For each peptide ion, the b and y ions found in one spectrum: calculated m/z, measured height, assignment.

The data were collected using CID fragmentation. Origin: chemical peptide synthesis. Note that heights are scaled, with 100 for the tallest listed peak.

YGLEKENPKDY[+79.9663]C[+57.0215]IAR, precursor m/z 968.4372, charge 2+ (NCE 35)
334.1761  3 b3, 359.2401  2 y3, 417.7032  2 b7^2, 463.2187  14 b4, 503.2148  3 y7^2, 519.2708  10 y4, 551.7412  5 y8^2, 587.7906  1 b10^2, 591.3137  7 b5, 608.7626  3 y9^2,
673.2839  3 y10^2, 709.3054  2 b11^2, 720.3563  22 b6, 737.3314  45 y11^2, 762.3004  90 y5, 789.3207  2 b12^2, 801.8527  8 y12^2, 834.3992  55 b7, 845.8628  3 b13^2, 858.3948  35 y13^2,
877.3274  38 y6, 881.3813  2 b14^2, 886.9055  14 y14^2, 931.4520  8 b8, 1005.4224  13 y7, 1059.5470  13 b9, 1102.4751  100 y8, 1174.5739  48 b10, 1216.5181  42 y9, 1345.5607  6 y10,
1417.6035  2 b11, 1473.6556  6 y11, 1577.6342  2 b12, 1690.7183  3 b13, 1761.7554  5 b14

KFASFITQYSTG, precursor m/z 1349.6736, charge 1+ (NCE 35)
555.2409  1 y5, 581.3082  8 b5, 656.2886  2 y6, 694.3923  42 b6, 769.3727  1 y7, 795.4399  23 b7, 916.4411  2 y8, 923.4985  53 b8, 1003.4731  2 y9, 1074.5103  2 y10,
1086.5619  100 b9, 1173.5939  50 b10, 1221.5786  6 y11, 1274.6416  54 b11

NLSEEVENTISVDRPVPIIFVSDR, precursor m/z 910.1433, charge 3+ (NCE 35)
444.2089  3 b4, 473.7715  2 y8^2, 476.2463  1 y4, 571.8320  2 y10^2, 573.2515  4 b5, 623.3148  3 y5, 649.8826  6 y11^2, 672.3199  7 b6, 707.3961  8 y12^2, 736.3988  3 y6,
756.9303  9 y13^2, 793.8865  3 b14^2, 800.4463  36 y14^2, 801.3625  7 b7, 842.4128  4 b15^2, 849.4828  1 y7, 856.9883  8 y15^2, 891.9471  7 b16^2, 940.4734  2 b17^2, 946.5356  11 y8,
964.5336  20 y17^2, 1016.4531  2 b9, 1029.0549  34 y18^2, 1078.5891  32 y19^2, 1129.5371  4 b10, 1142.6569  21 y10, 1207.6317  33 y21^2, 1216.5692  2 b11, 1251.1477  100 y22^2, 1298.7579  2 y11,
1413.7849  1 y12, 1430.6646  1 b13

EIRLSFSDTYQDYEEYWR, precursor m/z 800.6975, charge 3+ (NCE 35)
256.6632  2 b4^2, 300.1792  2 b5^2, 327.1557  6 y4^2, 361.1983  27 y2, 373.7134  1 b6^2, 391.6770  1 y5^2, 399.2350  7 b3, 417.2294  7 b7^2, 473.2087  6 y6^2, 474.7429  5 b8^2,
512.3191  4 b4, 524.2616  41 y3, 525.2667  28 b9^2, 530.7222  5 y7^2, 594.7515  29 y8^2, 599.3511  8 b5, 606.7984  16 b10^2, 653.3042  56 y4, 670.8277  30 b11^2, 676.2831  34 y9^2,
726.8069  14 y10^2, 728.3412  55 b12^2, 746.4196  13 b6, 782.3468  100 y5, 784.3204  18 y11^2, 809.8728  5 b13^2, 827.8364  4 y12^2, 833.4516  7 b7, 874.3941  27 b14^2, 901.3707  8 y13^2,
938.9154  45 b15^2, 944.8867  7 y14^2, 945.4101  38 y6, 948.4785  14 b8, 1001.4287  7 y15^2, 1020.4471  39 b16^2, 1049.5262  23 b9, 1060.4370  79 y7, 1079.4792  7 y16^2, 1113.4867  51 b17^2,
1136.0212  3 y17^2, 1188.4956  38 y8, 1212.5895  25 b10, 1340.6481  6 b11, 1351.5590  4 y9, 1455.6750  4 b12

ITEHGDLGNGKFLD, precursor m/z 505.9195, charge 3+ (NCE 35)
215.1390  2 b2, 247.1288  2 y2, 327.1481  3 b6^2, 347.1819  7 y6^2, 375.6927  4 y7^2, 383.6901  3 b7^2, 394.1973  1 y3, 412.2009  7 b8^2, 432.2347  4 y8^2, 469.2223  14 b9^2,
481.2405  2 b4, 497.7331  8 b10^2, 522.2922  2 y4, 561.7805  3 b11^2, 579.3137  24 y5, 586.7884  3 y11^2, 635.3148  16 b12^2, 651.3097  12 y12^2, 653.2889  11 b6, 691.8568  100 b13^2,
693.3566  42 y6, 701.8335  22 y13^2, 750.3781  9 y7, 766.3730  11 b7, 823.3945  8 b8, 937.4374  1 b9

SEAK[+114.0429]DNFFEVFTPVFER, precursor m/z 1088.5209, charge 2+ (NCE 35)
451.2299  9 y3, 530.2569  4 b4, 550.2984  2 y4, 645.2839  7 b5, 647.3511  100 y5, 748.3988  62 y6, 759.3268  3 b6, 766.3826  2 y12^2, 895.4672  66 y7, 906.3952  13 b7,
936.9438  1 b15^2, 944.9650  6 y14^2, 980.4836  13 y15^2, 994.5356  34 y8, 1045.0049  2 y16^2, 1053.4636  15 b8, 1123.5782  28 y9, 1182.5062  14 b9, 1270.6466  28 y10, 1281.5746  29 b10,
1417.7151  9 y11, 1428.6431  28 b11, 1529.6907  39 b12, 1531.7579  19 y12, 1646.7849  14 y13, 1725.8119  6 b14, 1872.8802  2 b15

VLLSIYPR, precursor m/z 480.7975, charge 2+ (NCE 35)
213.1598  50 b2, 272.1717  10 y2, 326.2438  21 b3, 374.7213  24 y6^2, 413.2758  16 b4, 431.2633  6 y7^2, 435.2350  51 y3, 526.3599  18 b5, 548.3191  19 y4, 635.3511  56 y5,
689.4232  5 b6, 748.4352  100 y6, 861.5193  3 y7

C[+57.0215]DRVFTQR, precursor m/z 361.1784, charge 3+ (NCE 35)
175.1190  8 y1, 202.6162  6 y3^2, 216.5866  5 b3^2, 266.1208  10 b4^2, 276.0649  18 b2, 303.1775  22 y2, 325.6847  76 y5^2, 339.6550  29 b5^2, 390.1789  6 b6^2, 404.2252  100 y3,
432.1660  10 b3, 454.2082  4 b7^2, 461.2487  29 y7^2, 531.2344  26 b4, 551.2936  20 y4, 678.3028  5 b5